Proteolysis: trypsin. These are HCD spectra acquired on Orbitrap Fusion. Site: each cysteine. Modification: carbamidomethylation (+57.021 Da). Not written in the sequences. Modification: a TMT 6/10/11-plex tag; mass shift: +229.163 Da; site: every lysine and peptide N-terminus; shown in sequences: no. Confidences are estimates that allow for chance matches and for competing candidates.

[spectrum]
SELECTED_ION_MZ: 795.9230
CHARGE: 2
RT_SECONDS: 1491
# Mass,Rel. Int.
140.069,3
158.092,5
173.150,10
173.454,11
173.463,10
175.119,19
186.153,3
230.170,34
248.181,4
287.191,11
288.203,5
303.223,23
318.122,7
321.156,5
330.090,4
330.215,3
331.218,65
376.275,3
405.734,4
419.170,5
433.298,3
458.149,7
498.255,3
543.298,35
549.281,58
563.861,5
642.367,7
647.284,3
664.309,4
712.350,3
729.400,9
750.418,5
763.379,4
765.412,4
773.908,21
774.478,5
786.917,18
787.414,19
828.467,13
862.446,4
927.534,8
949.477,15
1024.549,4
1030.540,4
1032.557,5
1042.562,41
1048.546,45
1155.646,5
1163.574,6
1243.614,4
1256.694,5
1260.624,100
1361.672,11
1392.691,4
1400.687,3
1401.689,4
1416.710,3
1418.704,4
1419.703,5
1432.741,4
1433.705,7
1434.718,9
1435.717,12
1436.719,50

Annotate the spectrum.
| m/z | ion |
|---|---|
| 175.119 | y1 +R |
| 549.281 | y4 +LTC |
| 664.309 | y5 +D |
| 763.379 | y6 +V |
| 862.446 | y7 +V |
| 949.477 | y8 +S |
| 1048.546 | y9 +V |
| 1163.574 | y10 +D |
| 1260.624 | y11 +P |
| 331.218 | b1 +T |
| 543.298 | b3 +PD |
| 642.367 | b4 +V |
| 729.400 | b5 +S |
| 828.467 | b6 +V |
| 927.534 | b7 +V |
| 1042.562 | b8 +D |
| 1155.646 | b9 +L |
| 1256.694 | b10 +T |
| 158.092 | y1-NH3 |
| 318.122 | y2-NH3 |
| 419.170 | y3-NH3 |
| 647.284 | y5-NH3 |
| 1030.540 | y9-H2O |
| 1024.549 | b8-H2O |
| 303.223 | a1 |
| 786.917 | prec-H2O^2+ |
| 787.414 | prec-NH3^2+ |
| 498.255 | PDVSV internal |
| 230.170 | whole tag |

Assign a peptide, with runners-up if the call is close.
TPDVSVVDLTCR
Conf.: almost certain

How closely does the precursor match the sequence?
A theoretical m/z of 795.9216 puts the error at +1.8 ppm.

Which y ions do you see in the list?
y1, y4, y5, y6, y7, y8, y9, y10 and y11.